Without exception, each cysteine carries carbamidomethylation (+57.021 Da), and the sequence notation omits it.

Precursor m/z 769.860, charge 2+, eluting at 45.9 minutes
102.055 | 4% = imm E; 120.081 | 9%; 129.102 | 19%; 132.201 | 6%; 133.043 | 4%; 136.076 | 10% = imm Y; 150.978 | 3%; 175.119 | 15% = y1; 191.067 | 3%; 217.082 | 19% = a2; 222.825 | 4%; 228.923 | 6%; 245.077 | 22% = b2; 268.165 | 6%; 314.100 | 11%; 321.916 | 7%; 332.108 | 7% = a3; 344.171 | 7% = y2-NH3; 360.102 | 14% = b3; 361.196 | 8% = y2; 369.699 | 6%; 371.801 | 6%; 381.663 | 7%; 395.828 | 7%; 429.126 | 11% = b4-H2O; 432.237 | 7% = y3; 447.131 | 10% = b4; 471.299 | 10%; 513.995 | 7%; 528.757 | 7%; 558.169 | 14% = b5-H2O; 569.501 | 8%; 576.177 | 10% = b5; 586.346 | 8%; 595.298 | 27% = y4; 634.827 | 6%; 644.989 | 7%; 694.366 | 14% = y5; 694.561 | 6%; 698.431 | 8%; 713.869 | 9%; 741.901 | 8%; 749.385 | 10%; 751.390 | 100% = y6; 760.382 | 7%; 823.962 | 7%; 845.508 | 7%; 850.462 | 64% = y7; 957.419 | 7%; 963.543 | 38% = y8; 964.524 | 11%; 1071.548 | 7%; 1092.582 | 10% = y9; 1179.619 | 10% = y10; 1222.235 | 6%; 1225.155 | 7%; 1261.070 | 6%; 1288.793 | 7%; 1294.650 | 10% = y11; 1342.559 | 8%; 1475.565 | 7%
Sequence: DEDSELVGVYAWR
Estimated confidence: 99%
PTMs: none
Chemical formula: C68H99N17O24
Matched intensity: 60%
Measured neutral mass: 1537.705 Da

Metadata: Sample conditions: run type: standard. Fragmented by HCD. Source: synthetic peptides.